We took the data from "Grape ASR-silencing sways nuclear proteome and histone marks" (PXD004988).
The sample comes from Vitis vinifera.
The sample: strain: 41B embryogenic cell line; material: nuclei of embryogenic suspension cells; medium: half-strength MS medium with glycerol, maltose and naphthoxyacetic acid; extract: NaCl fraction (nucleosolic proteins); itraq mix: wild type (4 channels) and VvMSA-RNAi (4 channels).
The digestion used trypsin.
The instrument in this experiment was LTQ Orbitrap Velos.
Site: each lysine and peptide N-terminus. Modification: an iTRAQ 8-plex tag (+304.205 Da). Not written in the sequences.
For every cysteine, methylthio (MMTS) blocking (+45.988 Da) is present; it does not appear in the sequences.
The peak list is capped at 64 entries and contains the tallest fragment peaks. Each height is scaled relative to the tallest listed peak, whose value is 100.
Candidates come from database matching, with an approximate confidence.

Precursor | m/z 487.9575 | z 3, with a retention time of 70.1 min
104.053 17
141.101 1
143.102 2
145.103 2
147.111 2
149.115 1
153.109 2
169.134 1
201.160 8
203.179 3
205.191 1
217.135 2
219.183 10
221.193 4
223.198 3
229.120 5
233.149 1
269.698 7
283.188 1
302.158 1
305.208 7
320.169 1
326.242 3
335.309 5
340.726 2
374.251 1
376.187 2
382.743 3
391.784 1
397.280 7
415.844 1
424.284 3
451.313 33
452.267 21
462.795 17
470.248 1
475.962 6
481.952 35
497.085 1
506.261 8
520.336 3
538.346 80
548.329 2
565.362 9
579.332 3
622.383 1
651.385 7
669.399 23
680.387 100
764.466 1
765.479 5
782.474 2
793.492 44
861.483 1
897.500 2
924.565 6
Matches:
#1 FLDLMSK: high, 99%
Mods: only the fixed ones; Theoretical neutral mass: 1460.8522 Da; Error: -1.1 ppm; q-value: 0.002
Annotated peaks:
ion	m/z
b3	680.39
y2	538.35
b4	793.49
precursor-H2O^3+	481.95
y1	451.31
y3	669.40
b1	452.27
imm. M	104.05
b2	565.36
y3-H2O	651.39
tag ion	305.21
a4	765.48
internal LD	229.12
a1	424.28
y4-H2O^2+	382.74
y2-H2O	520.34
y4	782.47
y5	897.50
y4-H2O	764.47